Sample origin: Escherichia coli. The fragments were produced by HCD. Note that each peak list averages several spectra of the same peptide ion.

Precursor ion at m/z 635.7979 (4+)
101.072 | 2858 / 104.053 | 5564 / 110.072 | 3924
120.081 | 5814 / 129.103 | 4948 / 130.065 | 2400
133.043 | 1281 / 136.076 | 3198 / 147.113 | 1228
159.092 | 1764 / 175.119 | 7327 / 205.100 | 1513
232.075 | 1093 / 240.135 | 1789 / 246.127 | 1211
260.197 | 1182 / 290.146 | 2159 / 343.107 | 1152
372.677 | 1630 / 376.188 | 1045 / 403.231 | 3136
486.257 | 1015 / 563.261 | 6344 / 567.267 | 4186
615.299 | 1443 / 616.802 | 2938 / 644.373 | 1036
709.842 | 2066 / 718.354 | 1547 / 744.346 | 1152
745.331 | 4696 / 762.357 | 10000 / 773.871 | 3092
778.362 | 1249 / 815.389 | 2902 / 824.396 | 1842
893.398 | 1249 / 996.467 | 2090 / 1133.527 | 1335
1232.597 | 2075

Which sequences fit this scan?
  KEIDEYFAHVWQTMQAC[Carbamidomethyl]IDR (near certain)

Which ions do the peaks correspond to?
101.072 is imm Q; 104.053 is imm M; 110.072 is imm H; 120.081 is imm F; 133.043 is imm C(cam); 136.076 is imm Y; 159.092 is imm W; 175.119 is y1; 232.075 is int(AC[Carbamidomethyl]); 240.135 is b2-H2O; 290.146 is y2; 372.677 is y6-H2O++; 403.231 is y3; 486.257 is b4; 563.261 is y4; 567.267 is b9++; 615.299 is b5; 616.802 is b10++; 709.842 is b11++; 744.346 is y6-H2O; 745.331 is y6-NH3; 762.357 is y6; 773.871 is b12++; 778.362 is b6; 815.389 is b13-H2O++; 824.396 is b13++; 893.398 is y7; 996.467 is b8; 1133.527 is b9; 1232.597 is b10

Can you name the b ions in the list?
b4, b5, b6, b8, b9, b10, b11, b12 and b13.

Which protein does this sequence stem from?
L-serine dehydratase 1 (sdaA, P16095), residues 203 to 222.